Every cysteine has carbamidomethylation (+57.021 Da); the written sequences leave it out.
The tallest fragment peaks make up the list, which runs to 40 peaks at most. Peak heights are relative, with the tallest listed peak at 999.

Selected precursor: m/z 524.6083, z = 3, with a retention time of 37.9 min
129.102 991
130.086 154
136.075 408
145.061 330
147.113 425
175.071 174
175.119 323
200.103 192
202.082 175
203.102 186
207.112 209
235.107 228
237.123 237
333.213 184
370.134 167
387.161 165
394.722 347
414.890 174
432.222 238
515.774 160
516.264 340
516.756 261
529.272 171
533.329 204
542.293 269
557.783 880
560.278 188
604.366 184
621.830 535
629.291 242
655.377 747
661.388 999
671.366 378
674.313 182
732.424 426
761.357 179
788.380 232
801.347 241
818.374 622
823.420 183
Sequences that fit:
- KINEGIVGSNQQER, 99%
Modifications: none; Chemical formula: C64H110N22O24; Calculated monoisotopic mass: 1570.8063 Da; Backbone bonds with an ion: 7 of 13; Measured neutral mass: 1570.803 Da; Order taken from the database: K1-G5, S9-N10, Q12-E13
Ions assigned: [(655.377, "b(6)"), (818.374, "y(7)"), (175.119, "y(1)"), (542.293, "b(5)"), (801.347, "y(7)-NH3"), (432.222, "y(3)"), (560.278, "y(4)"), (761.357, "y(6)")]
Probable co-eluting peptide: SGGNAGASISVK (2+), giving b(2) 145.061, y(1) 147.113, b(3) 202.082, y(3) 333.213, b(5) 387.161, y(5) 533.329, y(6) 604.366, y(7) 661.388, y(8) 732.424

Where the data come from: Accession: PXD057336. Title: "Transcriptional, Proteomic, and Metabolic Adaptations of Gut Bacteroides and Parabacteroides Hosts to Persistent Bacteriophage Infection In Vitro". Protease: trypsin. Acquisition details: instrument Orbitrap Exploris 480, fragmentation HCD.